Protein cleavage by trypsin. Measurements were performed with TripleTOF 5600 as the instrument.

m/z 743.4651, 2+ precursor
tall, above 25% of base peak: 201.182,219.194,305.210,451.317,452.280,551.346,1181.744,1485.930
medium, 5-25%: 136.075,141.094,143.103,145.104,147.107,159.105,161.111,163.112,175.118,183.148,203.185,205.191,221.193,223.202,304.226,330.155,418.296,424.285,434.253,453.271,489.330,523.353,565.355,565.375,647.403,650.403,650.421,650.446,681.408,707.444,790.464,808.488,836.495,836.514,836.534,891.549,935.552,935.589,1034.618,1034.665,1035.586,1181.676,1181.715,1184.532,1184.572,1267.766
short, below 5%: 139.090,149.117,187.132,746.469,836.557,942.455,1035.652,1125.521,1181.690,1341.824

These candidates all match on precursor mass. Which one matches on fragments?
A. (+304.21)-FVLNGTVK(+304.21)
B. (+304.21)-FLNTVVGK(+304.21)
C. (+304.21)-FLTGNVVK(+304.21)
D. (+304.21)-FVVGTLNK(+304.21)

The peptide is (+304.21)-FVVGTLNK(+304.21) (D).

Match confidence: very strong, 99%
Fragment ions:
ion	m/z
a1	424.29
y1	451.32
b1	452.28
a2	523.35
b2	551.35
y2	565.36
b3	650.42
b4	707.44
b5-H2O	790.46
b5	808.49
y5	836.51
y6	935.59
y7	1034.67
prec	1485.93